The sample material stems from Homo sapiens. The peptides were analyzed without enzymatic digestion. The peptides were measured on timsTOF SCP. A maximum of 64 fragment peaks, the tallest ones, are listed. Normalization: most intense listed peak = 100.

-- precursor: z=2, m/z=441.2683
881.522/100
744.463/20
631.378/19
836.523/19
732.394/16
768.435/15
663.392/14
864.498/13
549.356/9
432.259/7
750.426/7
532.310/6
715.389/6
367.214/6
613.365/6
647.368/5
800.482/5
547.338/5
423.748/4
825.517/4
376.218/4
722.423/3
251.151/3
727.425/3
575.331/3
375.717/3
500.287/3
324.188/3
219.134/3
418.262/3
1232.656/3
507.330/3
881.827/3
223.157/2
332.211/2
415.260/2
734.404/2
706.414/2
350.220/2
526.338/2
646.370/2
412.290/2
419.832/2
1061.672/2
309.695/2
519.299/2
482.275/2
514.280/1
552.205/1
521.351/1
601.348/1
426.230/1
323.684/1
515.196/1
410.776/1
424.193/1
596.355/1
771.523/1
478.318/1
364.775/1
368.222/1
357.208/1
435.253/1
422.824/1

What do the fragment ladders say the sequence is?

Converting the precursor at m/z 441.2683 (2+) to neutral mass gives 880.522 Da.

y ladder, read from the C-terminal end, beginning with water plus a proton (19.018):
y2 219.134: +200.116 = possibly L/I + S, or T + V (order not shown)
y? 532.310: +313.176 = residues not identified by this step
y? 631.378: +99.068 = V
y? 744.463: +113.085 = L/I
Last y -> MH+ (whole peptide): 137.07 = H

b fragments, read from the N-terminus, starting with one proton (1.007):
b2 251.151: +250.144 = possibly H + L/I (order not shown)
b3 350.220: +99.069 = V
b4 478.318: +128.098 = K
b5 549.356: +71.038 = A
b6 663.392: +114.036 = N
b7 750.426: +87.034 = S
Whole peptide (MH+, less water) minus the last b ion: 113.09 = L/I

Peptide: HLVKANSI | calculated mass: 880.513 Da. Telling L from I takes more than these masses.

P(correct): 0.99
Annotation: 881.522 = prec, 744.463 = y7, 631.378 = y6, 663.392 = b6, 549.356 = b5, 432.259 = prec-H2O++, 750.426 = b7, 532.310 = y5, 613.365 = y6-H2O, 722.423 = a7, 251.151 = b2, 375.717 = b7++, 219.134 = y2, 223.157 = a2, 350.220 = b3, 646.370 = b6-NH3, 412.290 = internal LVKA, 521.351 = a5, 323.684 = b6-NH3++, 478.318 = b4